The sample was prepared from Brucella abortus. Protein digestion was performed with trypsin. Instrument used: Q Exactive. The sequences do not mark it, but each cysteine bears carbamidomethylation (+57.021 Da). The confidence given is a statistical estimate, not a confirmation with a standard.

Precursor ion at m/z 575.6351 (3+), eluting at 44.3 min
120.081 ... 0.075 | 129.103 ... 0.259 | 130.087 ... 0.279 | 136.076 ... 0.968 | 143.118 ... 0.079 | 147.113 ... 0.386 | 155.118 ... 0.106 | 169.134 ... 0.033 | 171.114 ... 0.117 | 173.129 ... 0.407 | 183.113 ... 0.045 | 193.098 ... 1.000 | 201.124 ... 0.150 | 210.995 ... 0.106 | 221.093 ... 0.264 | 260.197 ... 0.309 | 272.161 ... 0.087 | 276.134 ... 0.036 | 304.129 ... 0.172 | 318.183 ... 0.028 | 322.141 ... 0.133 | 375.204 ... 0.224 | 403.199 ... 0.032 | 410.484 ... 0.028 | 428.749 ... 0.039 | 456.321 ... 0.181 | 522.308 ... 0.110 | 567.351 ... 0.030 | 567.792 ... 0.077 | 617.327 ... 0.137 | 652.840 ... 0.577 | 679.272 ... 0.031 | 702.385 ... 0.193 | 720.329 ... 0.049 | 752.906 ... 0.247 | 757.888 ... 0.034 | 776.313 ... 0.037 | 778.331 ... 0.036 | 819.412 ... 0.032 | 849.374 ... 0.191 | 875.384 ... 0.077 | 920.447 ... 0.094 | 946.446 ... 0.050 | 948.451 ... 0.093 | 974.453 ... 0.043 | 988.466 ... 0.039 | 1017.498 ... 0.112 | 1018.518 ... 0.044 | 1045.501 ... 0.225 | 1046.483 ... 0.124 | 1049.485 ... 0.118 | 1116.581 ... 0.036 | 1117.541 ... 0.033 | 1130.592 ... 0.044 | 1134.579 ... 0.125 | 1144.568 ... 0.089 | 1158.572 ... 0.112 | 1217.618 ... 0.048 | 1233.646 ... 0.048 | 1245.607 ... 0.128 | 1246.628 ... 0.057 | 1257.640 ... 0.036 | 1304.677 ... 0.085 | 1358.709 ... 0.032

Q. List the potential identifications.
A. GYTVAVYDRDEPVLK - near certain

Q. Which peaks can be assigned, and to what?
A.
y1 147.113
y2 260.197
y4 456.321
y7++ 428.749
y9 1134.579
y9++ 567.792
y10 1233.646
y10++ 617.327
y11 1304.677
y11++ 652.840
y12++ 702.385
y13++ 752.906
b2 221.093
b3 322.141
y1-H2O 129.103
y1-NH3 130.087
y5-H2O 567.351
y9-H2O 1116.581
y9-NH3 1117.541
b3-H2O 304.129
b4-H2O 403.199
a2 193.098
internal VA-CO 143.118
internal VA 171.114
internal TV-CO 173.129
internal TV-H2O 183.113
internal TV 201.124
internal TVA 272.161
Y immonium 136.076

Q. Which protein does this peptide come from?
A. 6-phosphogluconate dehydrogenase, decarboxylating (gnd, Q579X5), residues 26 to 40.

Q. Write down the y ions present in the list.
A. y1, y2, y4, y7, y9, y10, y11, y12 and y13.

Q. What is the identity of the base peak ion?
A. Peak m/z 193.098 -> a2: the first 2 residues (GY), charge 1+, minus CO.

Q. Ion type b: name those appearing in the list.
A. b2 and b3.